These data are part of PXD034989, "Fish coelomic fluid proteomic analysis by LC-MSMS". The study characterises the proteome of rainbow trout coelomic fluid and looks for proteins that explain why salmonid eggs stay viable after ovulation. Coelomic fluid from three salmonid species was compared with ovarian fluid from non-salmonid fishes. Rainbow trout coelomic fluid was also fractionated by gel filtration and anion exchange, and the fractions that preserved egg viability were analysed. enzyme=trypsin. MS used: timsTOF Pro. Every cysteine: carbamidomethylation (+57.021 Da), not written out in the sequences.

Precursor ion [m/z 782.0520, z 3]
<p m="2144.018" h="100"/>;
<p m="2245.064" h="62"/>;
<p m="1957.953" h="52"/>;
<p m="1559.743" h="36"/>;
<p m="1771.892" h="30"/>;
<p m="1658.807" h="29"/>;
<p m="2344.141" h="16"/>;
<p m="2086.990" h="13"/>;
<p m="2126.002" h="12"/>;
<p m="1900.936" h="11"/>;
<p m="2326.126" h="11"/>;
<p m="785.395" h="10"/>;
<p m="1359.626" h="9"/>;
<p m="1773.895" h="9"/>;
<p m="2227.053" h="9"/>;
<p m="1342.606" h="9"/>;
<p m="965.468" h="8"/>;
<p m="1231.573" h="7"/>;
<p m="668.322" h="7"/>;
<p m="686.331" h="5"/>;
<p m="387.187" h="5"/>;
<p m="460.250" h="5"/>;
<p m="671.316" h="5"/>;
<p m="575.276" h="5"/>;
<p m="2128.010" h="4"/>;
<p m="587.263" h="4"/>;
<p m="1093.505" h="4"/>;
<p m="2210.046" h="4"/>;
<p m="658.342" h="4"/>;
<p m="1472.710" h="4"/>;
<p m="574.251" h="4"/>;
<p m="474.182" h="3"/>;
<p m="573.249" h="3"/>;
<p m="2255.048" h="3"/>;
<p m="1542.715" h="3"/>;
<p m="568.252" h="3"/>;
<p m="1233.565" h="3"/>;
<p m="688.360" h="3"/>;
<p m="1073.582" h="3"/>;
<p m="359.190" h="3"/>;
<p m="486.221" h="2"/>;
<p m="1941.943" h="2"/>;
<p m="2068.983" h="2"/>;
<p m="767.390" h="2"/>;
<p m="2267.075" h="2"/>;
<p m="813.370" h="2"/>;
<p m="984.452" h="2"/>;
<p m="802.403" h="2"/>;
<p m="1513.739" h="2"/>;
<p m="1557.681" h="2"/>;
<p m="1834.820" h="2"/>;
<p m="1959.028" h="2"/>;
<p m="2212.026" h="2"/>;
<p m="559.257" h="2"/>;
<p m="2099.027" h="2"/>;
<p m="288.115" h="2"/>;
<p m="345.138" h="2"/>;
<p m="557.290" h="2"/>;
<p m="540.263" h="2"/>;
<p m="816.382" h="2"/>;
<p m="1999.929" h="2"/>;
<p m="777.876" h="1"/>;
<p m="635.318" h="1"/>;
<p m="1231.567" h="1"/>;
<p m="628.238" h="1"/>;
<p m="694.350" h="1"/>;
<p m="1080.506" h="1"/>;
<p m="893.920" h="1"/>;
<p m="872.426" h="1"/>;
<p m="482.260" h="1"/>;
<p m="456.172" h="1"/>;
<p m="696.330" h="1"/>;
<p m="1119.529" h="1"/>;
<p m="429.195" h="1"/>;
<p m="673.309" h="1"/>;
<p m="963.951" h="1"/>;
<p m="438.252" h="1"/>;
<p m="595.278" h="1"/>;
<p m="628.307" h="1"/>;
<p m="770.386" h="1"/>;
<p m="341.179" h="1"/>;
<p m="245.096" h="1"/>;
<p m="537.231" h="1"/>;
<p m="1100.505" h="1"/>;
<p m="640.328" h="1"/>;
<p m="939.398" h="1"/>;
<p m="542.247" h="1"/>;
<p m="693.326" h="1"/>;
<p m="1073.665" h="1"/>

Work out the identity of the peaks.
460.250: y5, 575.276: y6, 688.360: y7, 802.403: y8, 965.468: y9, 1231.567: y11, 1359.626: y12, 1472.710: y13, 1559.743: y14, 1658.807: y15, 1771.892: y16, 1900.936: y17, 1957.953: y18, 2086.990: y19, 2144.018: y20, 2245.064: y21, 387.187: b4, 573.249: b6, 686.331: b7, 785.395: b8, 872.426: b9, 1342.606: y12-NH3, 671.316: y12-H2O++, 2068.983: y19-H2O, 2126.002: y20-H2O, 2227.053: y21-H2O, 668.322: b7-H2O, 767.390: b8-H2O, 359.190: a4, 658.342: a7, 2344.141: precursor, 345.138: TGEG internal, 429.195: EGEL internal

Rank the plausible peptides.
VTGEGELVSIQHEYNIDGNAAK
Match confidence: 99%

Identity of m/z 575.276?
It is y6 at m/z 575.276: the last 6 residues (DGNAAK), charge 1+.

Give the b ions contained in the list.
b4, b6, b7, b8 and b9.

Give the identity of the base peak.
m/z 2144.018 is labelled y20, which refers to the last 20 residues (GEGELVSIQHEYNIDGNAAK), charge 1+.